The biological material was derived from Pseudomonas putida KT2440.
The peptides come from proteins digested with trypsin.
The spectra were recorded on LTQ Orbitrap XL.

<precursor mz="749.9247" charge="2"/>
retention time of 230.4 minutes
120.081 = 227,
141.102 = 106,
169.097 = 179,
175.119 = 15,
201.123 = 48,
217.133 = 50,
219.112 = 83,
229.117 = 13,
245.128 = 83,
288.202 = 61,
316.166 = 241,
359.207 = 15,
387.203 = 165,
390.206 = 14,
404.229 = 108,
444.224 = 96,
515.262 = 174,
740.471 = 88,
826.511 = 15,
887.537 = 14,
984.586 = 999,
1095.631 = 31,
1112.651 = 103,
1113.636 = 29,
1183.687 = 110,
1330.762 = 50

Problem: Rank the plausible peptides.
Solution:
1. APFAQPFPLLELR 99%

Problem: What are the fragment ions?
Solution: y(1) = 175.119, y(2) = 288.202, y(6) = 740.471, y(7) = 887.537, y(8) = 984.586, y(9) = 1112.651, y(10) = 1183.687, y(11) = 1330.762, b(2) = 169.097, b(3) = 316.166, b(4) = 387.203, b(5) = 515.262, y(9)-NH3 = 1095.631, a(2) = 141.102, a(4) = 359.207, PF-CO internal = 217.133, FA internal = 219.112, PF internal = 245.128, PFAQ internal = 444.224, imm(F) = 120.081